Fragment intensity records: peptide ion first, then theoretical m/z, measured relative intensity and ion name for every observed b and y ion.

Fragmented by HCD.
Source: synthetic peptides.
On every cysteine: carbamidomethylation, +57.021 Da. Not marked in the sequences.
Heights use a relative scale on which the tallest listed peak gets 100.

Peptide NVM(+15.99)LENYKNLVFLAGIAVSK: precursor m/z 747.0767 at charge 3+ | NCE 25
<peaks>
> 147.113/3 y1
> 214.119/12 b2
> 234.145/8 y2
> 333.213/7 y3
> 361.154/10 b3
> 379.742/1 y8 2+
> 404.250/7 y4
> 453.276/10 y9 2+
> 474.238/4 b4
> 502.811/1 y10 2+
> 504.745/6 b8 2+
> 517.334/4 y5
> 561.766/23 b9 2+
> 574.356/46 y6
> 603.281/7 b5
> 618.308/55 b10 2+
> 645.393/57 y7
> 667.842/32 b11 2+
> 680.422/2 y13 2+
> 717.324/3 b6
> 741.376/31 b12 2+
> 758.477/33 y8
> 761.953/1 y14 2+
> 797.919/11 b13 2+
> 818.975/5 y15 2+
> 833.437/6 b14 2+
> 861.948/7 b15 2+
> 880.387/9 b7
> 883.496/9 y16 2+
> 905.545/100 y9
> 918.490/2 b16 2+
> 940.038/16 y17 2+
> 954.008/3 b17 2+
> 1004.614/23 y10
> 1008.482/4 b8
> 1013.556/51 y18 2+
> 1122.525/10 b9
> 1231.741/1 y12
> 1235.609/15 b10
> 1334.677/12 b11
</peaks>

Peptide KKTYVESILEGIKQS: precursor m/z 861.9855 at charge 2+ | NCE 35
<peaks>
> 106.050/6 y1
> 234.108/37 y2
> 257.197/58 b2
> 358.245/15 b3
> 362.203/100 y3
> 475.271/7 b8 2+
> 475.287/7 y4
> 521.308/13 b4
> 532.309/21 y5
> 596.335/3 b10 2+
> 620.377/26 b5
> 624.845/11 b11 2+
> 661.352/14 y6
> 745.435/8 b13 2+
> 749.419/15 b6
> 774.436/17 y7
> 797.938/5 y14 2+
> 809.464/16 b14 2+
> 836.451/11 b7
> 887.520/5 y8
> 949.535/24 b8
> 974.552/9 y9
> 1062.619/12 b9
> 1103.594/7 y10
> 1191.662/12 b10
> 1202.663/4 y11
> 1248.683/25 b11
> 1361.767/26 b12
> 1365.726/4 y12
> 1466.774/6 y13
</peaks>

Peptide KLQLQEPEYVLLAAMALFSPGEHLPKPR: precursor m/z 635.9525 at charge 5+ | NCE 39
<peaks>
> 175.119/7 y1
> 242.186/4 b2
> 249.163/2 y4 2+
> 272.172/21 y2
> 305.705/1 y5 2+
> 306.197/2 b5 2+
> 344.198/10 y9 3+
> 370.245/14 b3
> 370.719/2 b6 2+
> 373.209/1 y10 3+
> 374.235/10 y6 2+
> 400.267/4 y3
> 438.756/4 y7 2+
> 467.267/12 y8 2+
> 483.329/14 b4
> 483.766/2 b8 2+
> 497.319/92 y4
> 515.793/100 y9 2+
> 559.309/43 y10 2+
> 565.298/9 b9 2+
> 610.404/19 y5
> 611.388/14 b5
> 614.832/11 b10 2+
> 632.844/20 y11 2+
> 671.374/7 b11 2+
> 689.385/10 y12 2+
> 724.904/10 y13 2+
> 727.916/3 b12 2+
> 740.430/18 b6
> 747.462/14 y6
> 763.435/2 b13 2+
> 790.424/3 y14 2+
> 825.943/3 y15 2+
> 837.483/1 b7
> 861.461/3 y16 2+
> 876.505/3 y7
> 918.003/1 y17 2+
> 933.526/7 y8
> 966.525/16 b8
> 974.545/1 y18 2+
> 1030.579/27 y9
> 1117.611/14 y10
> 1129.589/10 b9
> 1228.657/9 b10
> 1264.680/10 y11
> 1341.741/4 b11
> 1377.764/2 y12
> 1448.801/1 y13
</peaks>

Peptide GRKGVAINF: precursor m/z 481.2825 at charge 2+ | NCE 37
<peaks>
> 166.086/40 y1
> 214.130/7 b2
> 249.661/2 b5 2+
> 280.129/22 y2
> 285.180/11 b6 2+
> 341.722/8 b7 2+
> 342.225/5 b3
> 398.743/3 b8 2+
> 498.315/24 b5
> 569.352/100 b6
> 682.436/43 b7
> 796.479/23 b8
</peaks>

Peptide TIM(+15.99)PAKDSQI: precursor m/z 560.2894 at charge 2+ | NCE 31
<peaks>
> 132.102/9 y1
> 215.139/43 b2
> 362.174/26 b3
> 379.706/5 y7 2+
> 453.223/20 y8 2+
> 590.314/12 y5
> 661.352/8 y6
> 758.404/100 y7
> 905.440/38 y8
> 988.477/4 b9
</peaks>

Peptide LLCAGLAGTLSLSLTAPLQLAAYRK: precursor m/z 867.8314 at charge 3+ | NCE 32
<peaks>
> 147.113/19 y1
> 227.175/43 b2
> 387.206/46 b3
> 515.265/14 b5
> 530.319/16 y9 2+
> 537.314/16 y4
> 608.352/17 y5
> 628.349/10 b6
> 699.386/13 b7
> 721.436/16 y6
> 849.494/19 y7
> 952.054/29 y18 2+
> 987.573/30 y19 2+
> 1059.631/100 y9
> 1130.668/43 y10
> 1231.716/52 y11
> 1344.800/23 y12
> 1431.832/36 y13
> 1631.948/15 y15
</peaks>

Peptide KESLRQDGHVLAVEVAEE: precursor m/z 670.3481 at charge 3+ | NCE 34
<peaks>
> 148.060/100 y1
> 173.092/17 b3 2+
> 258.145/4 b2
> 277.103/12 y2
> 348.140/6 y3
> 526.268/27 b9 2+
> 575.802/48 b10 2+
> 576.798/7 y11 2+
> 632.344/45 b11 2+
> 667.862/86 b12 2+
> 717.397/50 b13 2+
> 781.918/90 b14 2+
> 831.452/22 b15 2+
> 857.448/7 b7
> 914.469/3 b8
> 1051.528/5 b9
> 1150.596/4 b10
</peaks>

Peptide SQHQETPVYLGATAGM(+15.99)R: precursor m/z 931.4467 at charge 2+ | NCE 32
<peaks>
> 175.119/11 y1
> 216.098/11 b2
> 353.157/100 b3
> 379.176/5 y3
> 450.213/6 y4
> 481.215/60 b4
> 551.261/6 y5
> 610.258/66 b5
> 622.298/4 y6
> 679.319/29 y7
> 711.306/60 b6
> 755.372/2 y14 2+
> 792.403/58 y8
> 808.358/2 b7
> 823.901/61 y15 2+
> 907.427/12 b8
> 955.467/19 y9
> 1054.535/4 y10
> 1070.490/8 b9
> 1151.588/89 y11
> 1183.574/6 b10
> 1240.596/2 b11
> 1252.635/32 y12
> 1311.633/2 b12
> 1381.678/34 y13
> 1509.737/21 y14
> 1646.796/2 y15
</peaks>

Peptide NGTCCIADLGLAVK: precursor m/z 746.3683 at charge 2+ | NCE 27
<peaks>
> 147.113/16 y1
> 172.072/10 b2
> 246.181/14 y2
> 273.119/21 b3
> 317.218/23 y3
> 430.302/6 y4
> 433.150/9 b4
> 487.324/29 y5
> 530.297/3 y10 2+
> 593.181/6 b5
> 600.408/29 y6
> 610.312/32 y11 2+
> 660.836/14 y12 2+
> 689.347/5 y13 2+
> 706.265/6 b6
> 715.435/30 y7
> 777.302/3 b7
> 786.472/100 y8
> 892.329/4 b8
> 899.556/45 y9
> 1005.413/3 b9
> 1059.587/57 y10
> 1062.434/3 b10
> 1175.518/3 b11
> 1219.617/49 y11
> 1246.555/3 b12
> 1320.665/4 y12
> 1345.624/1 b13
> 1377.687/1 y13
</peaks>

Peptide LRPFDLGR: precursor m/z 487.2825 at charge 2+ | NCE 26
<peaks>
> 175.119/11 y1
> 232.140/2 y2
> 270.192/31 b2
> 345.224/100 y3
> 352.690/15 y6 2+
> 460.251/3 y4
> 607.320/2 y5
> 629.341/93 b5
> 704.373/76 y6
> 742.425/5 b6
> 799.446/10 b7
</peaks>

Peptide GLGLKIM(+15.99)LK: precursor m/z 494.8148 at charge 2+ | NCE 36
<peaks>
> 147.113/65 y1
> 171.113/92 b2
> 228.134/98 b3
> 260.197/37 y2
> 324.709/19 y5 2+
> 341.218/16 b4
> 365.220/2 b7 2+
> 381.251/14 y6 2+
> 407.232/66 y3
> 409.762/69 y7 2+
> 466.304/25 y8 2+
> 469.313/3 b5
> 520.316/90 y4
> 582.397/25 b6
> 648.411/99 y5
> 729.433/16 b7
> 761.495/19 y6
> 818.517/100 y7
> 842.517/3 b8
</peaks>

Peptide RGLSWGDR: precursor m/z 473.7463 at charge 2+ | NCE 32
<peaks>
> 175.119/100 y1
> 300.666/2 b5 2+
> 327.214/6 b3
> 347.167/6 y3
> 414.246/10 b4
> 533.247/8 y4
> 600.325/17 b5
> 620.279/11 y5
> 657.347/14 b6
> 733.363/10 y6
> 772.374/79 b7
> 790.384/55 y7
</peaks>

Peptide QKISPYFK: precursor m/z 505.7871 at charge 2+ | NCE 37
<peaks>
> 147.113/54 y1
> 257.161/2 b2
> 277.652/1 y4 2+
> 294.181/100 y2
> 359.200/1 b6 2+
> 370.245/7 b3
> 441.758/2 y7 2+
> 457.245/22 y3
> 554.297/83 y4
> 641.329/56 y5
> 717.393/1 b6
> 754.413/35 y6
> 864.461/2 b7
> 882.508/3 y7
</peaks>